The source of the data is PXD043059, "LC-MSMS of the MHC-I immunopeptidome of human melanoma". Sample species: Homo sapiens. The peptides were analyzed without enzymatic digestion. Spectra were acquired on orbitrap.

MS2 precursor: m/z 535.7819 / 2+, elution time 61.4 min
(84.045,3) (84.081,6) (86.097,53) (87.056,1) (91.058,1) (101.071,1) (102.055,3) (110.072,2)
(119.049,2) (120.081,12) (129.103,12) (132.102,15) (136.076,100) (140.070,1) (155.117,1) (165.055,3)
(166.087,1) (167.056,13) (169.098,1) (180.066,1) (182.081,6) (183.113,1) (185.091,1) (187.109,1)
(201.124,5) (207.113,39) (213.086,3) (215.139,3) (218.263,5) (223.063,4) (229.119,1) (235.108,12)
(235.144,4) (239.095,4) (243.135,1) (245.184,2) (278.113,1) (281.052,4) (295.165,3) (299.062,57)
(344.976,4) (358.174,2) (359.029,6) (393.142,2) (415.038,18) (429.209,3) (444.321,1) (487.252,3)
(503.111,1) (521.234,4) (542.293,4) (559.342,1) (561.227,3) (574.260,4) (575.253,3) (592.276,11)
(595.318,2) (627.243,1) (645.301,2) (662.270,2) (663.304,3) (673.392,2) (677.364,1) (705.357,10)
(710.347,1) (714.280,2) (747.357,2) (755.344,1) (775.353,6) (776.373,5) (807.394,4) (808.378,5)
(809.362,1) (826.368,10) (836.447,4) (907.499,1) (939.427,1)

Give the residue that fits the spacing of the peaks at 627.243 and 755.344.
The distance between the peaks is 128.101, which fits the residue mass of lysine (K), 128.095.

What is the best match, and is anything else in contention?
YAYNDKAIL 99%

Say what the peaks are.
84.081 [imm. K-NH3], 86.097 [imm. L/I], 87.056 [imm. N], 132.102 [y1], 136.076 [imm. Y], 207.113 [a2], 235.108 [b2], 245.184 [y2], 278.113 [internal YN], 358.174 [internal NDK], 393.142 [internal YND], 429.209 [internal NDKA], 444.321 [y4], 521.234 [internal YNDK], 559.342 [y5], 627.243 [b5], 673.392 [y6], 755.344 [b6], 808.378 [b7-H2O], 809.362 [b7-NH3], 826.368 [b7], 836.447 [y7], 907.499 [y8]

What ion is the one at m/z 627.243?
mz=627.243; ion=b5; description=the first 5 residues (YAYND), charge 1+

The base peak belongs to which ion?
m/z 136.076 is imm. Y: the immonium ion of tyrosine.

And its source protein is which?
Pumilio homolog 3 (PUM3, Q15397), residues 257 to 265.

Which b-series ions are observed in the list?
b2, b5, b6 and b7.